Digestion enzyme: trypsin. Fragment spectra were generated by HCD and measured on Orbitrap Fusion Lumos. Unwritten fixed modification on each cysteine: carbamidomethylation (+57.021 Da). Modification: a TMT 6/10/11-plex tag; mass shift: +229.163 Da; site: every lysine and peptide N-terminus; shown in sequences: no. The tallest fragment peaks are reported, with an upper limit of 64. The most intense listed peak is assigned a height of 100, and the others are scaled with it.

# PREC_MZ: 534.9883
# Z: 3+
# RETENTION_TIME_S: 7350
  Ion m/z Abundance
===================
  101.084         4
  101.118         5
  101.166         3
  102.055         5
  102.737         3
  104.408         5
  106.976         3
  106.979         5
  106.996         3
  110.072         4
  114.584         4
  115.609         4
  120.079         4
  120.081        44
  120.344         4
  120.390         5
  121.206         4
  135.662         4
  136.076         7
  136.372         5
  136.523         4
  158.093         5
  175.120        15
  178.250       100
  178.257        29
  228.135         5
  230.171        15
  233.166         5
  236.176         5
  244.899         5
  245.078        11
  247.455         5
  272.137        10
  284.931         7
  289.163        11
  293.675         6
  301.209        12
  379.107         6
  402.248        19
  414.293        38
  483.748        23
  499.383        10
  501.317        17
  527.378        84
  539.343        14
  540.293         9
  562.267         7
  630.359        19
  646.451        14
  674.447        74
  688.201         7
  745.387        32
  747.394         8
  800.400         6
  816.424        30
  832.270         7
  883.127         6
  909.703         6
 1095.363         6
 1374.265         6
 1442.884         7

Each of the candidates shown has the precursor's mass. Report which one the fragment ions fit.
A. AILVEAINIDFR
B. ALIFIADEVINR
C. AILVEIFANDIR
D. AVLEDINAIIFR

B.

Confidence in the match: very strong
Peak identities:
  527.378 b3+
  674.447 b4+
  120.081 immonium F
  414.293 b2+
  745.387 y6+
  816.424 y7+
  402.248 y3+
  630.359 y5+
  501.317 y4+
  175.120 y1+
  230.171 whole tag
  646.451 a4+
  301.209 b1+
  289.163 y2+
  245.078 int. DE
  272.137 y2-NH3+
  499.383 a3+
  102.055 immonium E
  228.135 int. IN
  158.093 y1-NH3+